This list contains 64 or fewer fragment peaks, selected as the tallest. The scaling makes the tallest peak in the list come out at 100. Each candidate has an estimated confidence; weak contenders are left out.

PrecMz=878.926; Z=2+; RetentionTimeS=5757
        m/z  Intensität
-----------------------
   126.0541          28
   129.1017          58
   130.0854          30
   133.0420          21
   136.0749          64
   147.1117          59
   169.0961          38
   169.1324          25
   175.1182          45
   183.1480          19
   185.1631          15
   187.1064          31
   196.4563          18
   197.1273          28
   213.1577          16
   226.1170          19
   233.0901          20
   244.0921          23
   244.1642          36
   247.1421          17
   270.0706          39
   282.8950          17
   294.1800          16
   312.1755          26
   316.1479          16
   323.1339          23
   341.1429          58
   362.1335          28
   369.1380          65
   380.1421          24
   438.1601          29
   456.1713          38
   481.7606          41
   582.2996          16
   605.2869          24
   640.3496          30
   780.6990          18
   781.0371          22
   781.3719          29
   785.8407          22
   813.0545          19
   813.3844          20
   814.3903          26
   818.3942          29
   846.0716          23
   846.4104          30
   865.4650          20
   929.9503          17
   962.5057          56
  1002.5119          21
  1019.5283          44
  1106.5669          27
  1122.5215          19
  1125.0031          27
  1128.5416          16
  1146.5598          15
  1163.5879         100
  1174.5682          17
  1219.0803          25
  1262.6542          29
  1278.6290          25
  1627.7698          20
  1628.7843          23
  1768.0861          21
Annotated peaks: 147.1117 [y1 +K], 605.2869 [y5], 818.3942 [y7 +NV], 1002.5119 [y9 +AI], 1278.6290 [y11 +FE], 380.1421 [b3 +YSE], 129.1017 [y1-H2O], 130.0854 [y1-NH3], 233.0901 [b2-H2O], 362.1335 [b3-H2O], 136.0749 [immonium Y]
Candidate sequences:
1. YSEVFEAINVTNNEK [0.90]
Mods: none | Formula: C77H117N19O28 | Matched intensity: 21% | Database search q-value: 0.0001 | Protein match: non-specific serine/threonine protein kinase (CSNK2A2, A0A671X073) | Observed mass: 1755.837 Da

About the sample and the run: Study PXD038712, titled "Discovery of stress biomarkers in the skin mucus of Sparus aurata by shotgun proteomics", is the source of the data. Taxon: Sparus aurata. Sample conditions: material: skin mucus; treatment: hypoxia. The proteins had been digested by trypsin. The instrument used was Q Exactive.